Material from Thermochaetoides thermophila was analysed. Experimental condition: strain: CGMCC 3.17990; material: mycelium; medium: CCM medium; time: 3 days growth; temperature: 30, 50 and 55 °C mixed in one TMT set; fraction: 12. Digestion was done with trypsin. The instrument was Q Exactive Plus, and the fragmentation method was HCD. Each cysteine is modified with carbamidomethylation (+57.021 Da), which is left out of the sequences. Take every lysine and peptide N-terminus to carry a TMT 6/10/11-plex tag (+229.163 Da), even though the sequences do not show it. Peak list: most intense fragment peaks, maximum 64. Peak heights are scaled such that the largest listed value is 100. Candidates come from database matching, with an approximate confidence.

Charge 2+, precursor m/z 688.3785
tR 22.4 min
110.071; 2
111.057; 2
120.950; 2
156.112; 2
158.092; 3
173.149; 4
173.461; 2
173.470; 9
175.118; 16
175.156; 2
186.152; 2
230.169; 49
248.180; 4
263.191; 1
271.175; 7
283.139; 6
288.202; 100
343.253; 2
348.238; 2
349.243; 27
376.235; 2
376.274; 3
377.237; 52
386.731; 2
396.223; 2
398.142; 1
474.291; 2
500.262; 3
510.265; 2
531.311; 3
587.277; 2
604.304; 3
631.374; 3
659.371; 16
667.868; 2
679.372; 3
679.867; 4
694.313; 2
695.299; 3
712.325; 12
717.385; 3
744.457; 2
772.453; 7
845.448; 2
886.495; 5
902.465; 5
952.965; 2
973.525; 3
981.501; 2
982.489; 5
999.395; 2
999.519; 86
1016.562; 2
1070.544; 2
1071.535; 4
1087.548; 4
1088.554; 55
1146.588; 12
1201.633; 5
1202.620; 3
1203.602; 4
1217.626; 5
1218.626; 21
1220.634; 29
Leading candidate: FPGQLNSDLR (secure)
Modifications: only the fixed ones; Theoretical neutral mass: 1374.7459 Da; Explained intensity: 77%; Backbone bonds with an ion: 9 of 9; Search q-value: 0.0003
Fragment matches:
288.202,y2
999.519,y9
1088.554,b8
377.237,b1
230.169,tag ion
349.243,a1
175.118,y1
659.371,b4
772.453,b5
271.175,y2-NH3
283.139,internal-PGQ
982.489,y9-NH3
886.495,b6
902.465,y8
1201.633,b9
679.867,prec-NH3^2
1071.535,b8-NH3
158.092,y1-NH3
531.311,b3
973.525,b7
500.262,y9^2
679.372,prec-H2O^2
631.374,a4
717.385,y6
604.304,y5
396.223,internal-PGQL
510.265,internal-PGQLN
587.277,y5-NH3
474.291,b2
744.457,a5
1070.544,b8-H2O
981.501,y9-H2O
845.448,y7